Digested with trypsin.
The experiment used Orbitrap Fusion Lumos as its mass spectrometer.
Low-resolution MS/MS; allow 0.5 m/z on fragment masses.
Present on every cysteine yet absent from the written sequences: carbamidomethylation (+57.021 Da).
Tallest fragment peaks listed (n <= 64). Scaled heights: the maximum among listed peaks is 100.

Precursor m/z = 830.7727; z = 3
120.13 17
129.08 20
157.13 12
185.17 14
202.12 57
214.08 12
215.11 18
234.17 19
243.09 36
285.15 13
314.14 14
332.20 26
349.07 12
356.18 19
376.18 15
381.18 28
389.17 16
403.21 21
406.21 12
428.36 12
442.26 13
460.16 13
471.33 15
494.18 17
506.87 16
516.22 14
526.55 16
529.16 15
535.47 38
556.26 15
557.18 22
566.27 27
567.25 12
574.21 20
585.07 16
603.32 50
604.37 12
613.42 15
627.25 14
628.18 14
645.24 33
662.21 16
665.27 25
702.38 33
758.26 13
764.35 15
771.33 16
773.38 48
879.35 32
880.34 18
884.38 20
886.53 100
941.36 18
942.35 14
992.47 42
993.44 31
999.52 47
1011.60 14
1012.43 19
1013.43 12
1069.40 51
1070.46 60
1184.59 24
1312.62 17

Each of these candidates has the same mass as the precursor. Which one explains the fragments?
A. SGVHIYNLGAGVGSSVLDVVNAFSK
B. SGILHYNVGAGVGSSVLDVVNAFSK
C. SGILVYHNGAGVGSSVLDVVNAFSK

A fits best. Matches among the b and y ions: 22 for A, 19 for B and 19 for C.

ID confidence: very high, 99%
Ions assigned: 120.13 -> immonium F | 129.08 -> y1-18 | 234.17 -> y2 | 381.18 -> y3 | 471.33 -> b9^2 | 494.18 -> b5 | 506.87 -> b10^2 | 535.47 -> b11^2 | 566.27 -> y5 | 567.25 -> y5 iso1 | 585.07 -> b12^2 | 613.42 -> b13^2 | 662.21 -> y13^2 | 665.27 -> y6 | 702.38 -> y14-18^2 | 764.35 -> y7 | 771.33 -> b7 | 879.35 -> y8 | 880.34 -> y8 iso1 | 884.38 -> b8 | 941.36 -> b9 | 992.47 -> y9 | 993.44 -> y9 iso1 | 999.52 -> y20^2 | 1012.43 -> b10 | 1013.43 -> b10 iso1 | 1069.40 -> b11 | 1312.62 -> b14